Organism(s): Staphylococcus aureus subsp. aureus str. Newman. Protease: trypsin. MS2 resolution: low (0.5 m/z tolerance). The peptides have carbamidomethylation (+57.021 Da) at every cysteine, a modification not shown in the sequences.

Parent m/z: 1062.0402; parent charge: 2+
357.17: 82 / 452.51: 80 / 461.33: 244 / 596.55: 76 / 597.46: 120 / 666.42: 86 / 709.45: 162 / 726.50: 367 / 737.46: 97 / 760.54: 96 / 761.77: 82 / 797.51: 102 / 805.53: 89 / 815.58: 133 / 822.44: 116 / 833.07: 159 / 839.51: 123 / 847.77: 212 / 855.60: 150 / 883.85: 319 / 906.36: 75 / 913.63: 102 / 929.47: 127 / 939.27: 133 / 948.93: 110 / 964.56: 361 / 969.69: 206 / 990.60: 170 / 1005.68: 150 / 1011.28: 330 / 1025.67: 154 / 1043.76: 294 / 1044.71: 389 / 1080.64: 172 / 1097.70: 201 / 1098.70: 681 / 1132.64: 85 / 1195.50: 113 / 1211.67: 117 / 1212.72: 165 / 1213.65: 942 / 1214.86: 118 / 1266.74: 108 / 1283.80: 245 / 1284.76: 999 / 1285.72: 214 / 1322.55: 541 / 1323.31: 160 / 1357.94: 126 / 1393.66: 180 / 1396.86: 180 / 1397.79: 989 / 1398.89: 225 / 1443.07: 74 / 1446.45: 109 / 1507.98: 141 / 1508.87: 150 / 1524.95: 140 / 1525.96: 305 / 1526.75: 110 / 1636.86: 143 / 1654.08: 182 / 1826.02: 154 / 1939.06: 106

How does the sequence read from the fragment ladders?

The neutral mass calculated from the precursor m/z 1062.0402 and charge 2+ is 2122.066 Da.

We read the y series from the C-terminus, starting from water plus a proton (19.018):
y(n) 461.33: +442.31 = an open gap
y(n) 597.46: +136.13 = an open gap
y(n) 855.60: +258.14 = tentatively E + E
y(n) 969.69: +114.09 = N
y(n) 1098.70: +129.01 = E
y(n) 1213.65: +114.95 = D
y(n) 1284.76: +71.11 = A
y(n) 1397.79: +113.03 = L/I
y(n) 1525.96: +128.17 = K/Q
y(n) 1654.08: +128.12 = K/Q
End of the y ladder to MH+: 468.99 = an open gap

We read the b series from the N-terminus, starting from a proton (1.007):
b(n) 357.17: +356.16 = an open gap
b(n) 839.51: +482.34 = an open gap
b(n) 1025.67: +186.16 = a gap consistent with W, or A + D, or E + G, or S + V
b(n) 1826.02: +800.35 = an open gap
b(n) 1939.06: +113.04 = L/I
Beyond the last b ion, up to the whole peptide (MH+, less water): 166.00 = an open gap

The complement of y 1654.08 lies 112.83 from b 357.17: L/I
The complement of y 461.33 lies 163.27 from b 1826.02: Y

Together the steps give [356.16 Da]L(K/Q)(K/Q)LADEN[258.14 Da][136.13 Da]YL[166.00 Da], with each open stretch written as its mass. Leu and Ile weigh the same, so both are written L.

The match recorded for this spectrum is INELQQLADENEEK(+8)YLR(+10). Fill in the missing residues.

356.16 = INE (calculated 356.170)
258.14 = EE (calculated 258.085)
136.13 = K(+8) (calculated 136.109)
166.00 = R(+10) (calculated 166.109)
Its calculated mass is 2122.066 Da, and the precursor gives 2122.066.

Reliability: 99%
Peak identities: 357.17 (b3), 452.51 (b4-H2O), 461.33 (y3), 597.46 (y4), 709.45 (b6-NH3), 726.50 (b6 or y5), 839.51 (b7), 855.60 (y6), 883.85 (y14²⁺), 913.63 (b15²⁺), 969.69 (y7), 1005.68 (y16²⁺), 1025.67 (b9), 1080.64 (y8-H2O), 1098.70 (y8), 1213.65 (y9), 1266.74 (y10-H2O), 1284.76 (y10), 1285.72 (y10 iso1), 1397.79 (y11), 1398.89 (y11 iso1), 1508.87 (y12-NH3 or b13-H2O), 1525.96 (y12), 1636.86 (y13-NH3), 1654.08 (y13), 1826.02 (b15), 1939.06 (b16)